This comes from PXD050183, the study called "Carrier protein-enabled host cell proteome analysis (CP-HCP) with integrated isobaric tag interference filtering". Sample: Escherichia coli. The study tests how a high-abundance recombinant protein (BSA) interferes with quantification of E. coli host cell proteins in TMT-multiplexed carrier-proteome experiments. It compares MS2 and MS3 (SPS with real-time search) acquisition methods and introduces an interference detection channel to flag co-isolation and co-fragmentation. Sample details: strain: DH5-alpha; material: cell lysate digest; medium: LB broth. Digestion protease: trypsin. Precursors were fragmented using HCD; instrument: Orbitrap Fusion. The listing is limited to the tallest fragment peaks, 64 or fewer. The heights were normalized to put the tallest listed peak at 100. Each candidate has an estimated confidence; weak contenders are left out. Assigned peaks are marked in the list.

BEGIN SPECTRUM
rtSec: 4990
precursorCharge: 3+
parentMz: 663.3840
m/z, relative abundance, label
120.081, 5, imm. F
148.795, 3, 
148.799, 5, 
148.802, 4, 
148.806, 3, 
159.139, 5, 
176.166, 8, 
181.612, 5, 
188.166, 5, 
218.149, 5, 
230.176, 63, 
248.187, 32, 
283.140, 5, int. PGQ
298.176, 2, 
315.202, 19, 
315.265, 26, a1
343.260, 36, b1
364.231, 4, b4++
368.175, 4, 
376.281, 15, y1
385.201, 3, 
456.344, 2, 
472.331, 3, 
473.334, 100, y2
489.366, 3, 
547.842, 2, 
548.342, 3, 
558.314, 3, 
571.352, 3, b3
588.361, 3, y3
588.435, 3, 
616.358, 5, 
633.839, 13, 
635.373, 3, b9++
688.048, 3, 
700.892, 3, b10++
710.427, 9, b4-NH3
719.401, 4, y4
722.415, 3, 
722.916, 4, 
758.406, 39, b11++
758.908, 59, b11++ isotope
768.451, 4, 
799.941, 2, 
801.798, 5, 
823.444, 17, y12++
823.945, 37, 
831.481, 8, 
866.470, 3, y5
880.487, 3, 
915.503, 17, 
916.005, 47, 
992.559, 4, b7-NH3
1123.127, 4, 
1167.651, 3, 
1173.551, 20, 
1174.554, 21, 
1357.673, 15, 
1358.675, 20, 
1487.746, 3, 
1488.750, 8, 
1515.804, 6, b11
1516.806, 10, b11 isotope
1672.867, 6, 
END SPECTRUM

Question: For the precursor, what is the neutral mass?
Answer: 1987.130 Da = 3 × (m/z − 1.00728).

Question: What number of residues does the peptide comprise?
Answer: A total of 13 residues.

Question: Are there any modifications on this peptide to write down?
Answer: Yes. What should be reported: a TMT 6/10/11-plex tag on the N-terminus and a TMT 6/10/11-plex tag on K13.

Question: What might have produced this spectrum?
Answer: (tmt)-IPMRPGQLFMDPK(tmt)
Match confidence: high